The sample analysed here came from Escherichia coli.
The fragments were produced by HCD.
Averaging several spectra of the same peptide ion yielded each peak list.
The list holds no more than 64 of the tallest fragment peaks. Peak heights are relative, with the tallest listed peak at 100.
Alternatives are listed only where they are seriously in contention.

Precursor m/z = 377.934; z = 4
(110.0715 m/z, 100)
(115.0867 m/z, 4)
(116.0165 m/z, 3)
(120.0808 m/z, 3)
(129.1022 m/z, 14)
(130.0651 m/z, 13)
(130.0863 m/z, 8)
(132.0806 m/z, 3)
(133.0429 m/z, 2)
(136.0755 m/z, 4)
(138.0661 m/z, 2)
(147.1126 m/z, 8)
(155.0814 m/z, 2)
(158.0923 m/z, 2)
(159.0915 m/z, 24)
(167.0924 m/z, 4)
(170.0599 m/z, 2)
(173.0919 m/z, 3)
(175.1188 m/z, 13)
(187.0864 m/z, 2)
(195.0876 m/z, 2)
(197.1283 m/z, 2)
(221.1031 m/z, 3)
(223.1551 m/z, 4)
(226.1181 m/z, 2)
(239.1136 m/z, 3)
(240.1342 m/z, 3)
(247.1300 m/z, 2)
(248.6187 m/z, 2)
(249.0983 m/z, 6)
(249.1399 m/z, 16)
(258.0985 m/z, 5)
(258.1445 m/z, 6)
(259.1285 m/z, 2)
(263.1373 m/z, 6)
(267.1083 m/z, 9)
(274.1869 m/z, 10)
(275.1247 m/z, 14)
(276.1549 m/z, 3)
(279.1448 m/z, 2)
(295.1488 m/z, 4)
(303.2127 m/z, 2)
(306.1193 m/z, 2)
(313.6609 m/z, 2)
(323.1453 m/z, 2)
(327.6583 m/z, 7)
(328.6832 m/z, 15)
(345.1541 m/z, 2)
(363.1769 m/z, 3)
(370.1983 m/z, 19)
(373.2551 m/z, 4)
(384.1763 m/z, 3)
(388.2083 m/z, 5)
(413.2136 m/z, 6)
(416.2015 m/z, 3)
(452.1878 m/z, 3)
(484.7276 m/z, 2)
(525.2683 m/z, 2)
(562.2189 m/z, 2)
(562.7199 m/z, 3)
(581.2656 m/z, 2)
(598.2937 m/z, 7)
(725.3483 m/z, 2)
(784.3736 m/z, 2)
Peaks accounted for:
147.1126 → y1 +K
276.1549 → y2 +E
413.2136 → y3 +H
598.2937 → y5 +GQ
784.3736 → y6 +W
275.1247 → b2 +HH
138.0661 → b2(2+)
388.2083 → b3 +L
525.2683 → b4 +H
263.1373 → b4(2+)
327.6583 → b5(2+) +E
725.3483 → b6 +A
363.1769 → b6(2+)
484.7276 → b8(2+) +WG
129.1022 → y1-H2O
130.0863 → y1-NH3
258.1445 → y2-H2O
259.1285 → y2-NH3
581.2656 → y5-NH3
384.1763 → y6-NH3(2+)
370.1983 → b3-H2O
247.1300 → a2
239.1136 → HE-CO internal
249.0983 → HE-H2O internal
267.1083 → HE internal
323.1453 → GQH internal
452.1878 → GQHE internal
110.0715 → immonium H
159.0915 → immonium W
Proposed sequence: HHLHEAWGQHEK (very strong, 99%)
PTMs: none; Chemical formula: C67H93N23O18; Share of listed intensity explained: 64%; Cleavages seen: 10 of 11; Residues whose order the peaks leave open: none